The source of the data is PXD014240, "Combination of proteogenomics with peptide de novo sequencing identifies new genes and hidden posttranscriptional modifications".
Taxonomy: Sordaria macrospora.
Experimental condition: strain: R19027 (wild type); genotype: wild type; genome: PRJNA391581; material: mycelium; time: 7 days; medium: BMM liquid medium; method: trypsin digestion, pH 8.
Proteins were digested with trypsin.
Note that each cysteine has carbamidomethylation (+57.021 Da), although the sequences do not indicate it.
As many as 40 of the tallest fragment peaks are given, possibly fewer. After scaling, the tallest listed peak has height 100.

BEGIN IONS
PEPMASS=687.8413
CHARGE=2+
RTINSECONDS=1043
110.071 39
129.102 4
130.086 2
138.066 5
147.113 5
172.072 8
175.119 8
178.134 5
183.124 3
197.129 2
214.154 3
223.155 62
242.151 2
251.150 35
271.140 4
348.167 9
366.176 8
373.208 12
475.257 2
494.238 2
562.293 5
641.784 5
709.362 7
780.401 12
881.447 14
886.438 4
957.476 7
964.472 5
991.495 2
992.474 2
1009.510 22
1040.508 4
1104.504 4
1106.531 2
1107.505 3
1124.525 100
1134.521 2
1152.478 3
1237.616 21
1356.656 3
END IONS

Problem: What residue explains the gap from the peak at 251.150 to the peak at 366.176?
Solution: Between the peaks lies a gap of 115.026, matching aspartate (D), for which the residue mass is 115.027.

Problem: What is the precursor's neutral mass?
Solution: That works out to 1373.668 Da: (m/z − 1.00728) × 2.

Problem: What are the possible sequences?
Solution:
  HIDQTAFSTAQR	99%

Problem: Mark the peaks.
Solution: 110.071 is imm H, 175.119 is y1, 223.155 is a2, 251.150 is b2, 348.167 is b3-H2O, 366.176 is b3, 475.257 is y4, 494.238 is b4, 562.293 is y5, 709.362 is y6, 780.401 is y7, 881.447 is y8, 991.495 is y9-H2O, 992.474 is y9-NH3, 1009.510 is y9, 1106.531 is y10-H2O, 1107.505 is y10-NH3, 1124.525 is y10, 1237.616 is y11

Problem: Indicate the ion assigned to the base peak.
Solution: The m/z 1124.525 peak is y10, meaning the last 10 residues (DQTAFSTAQR), charge 1+.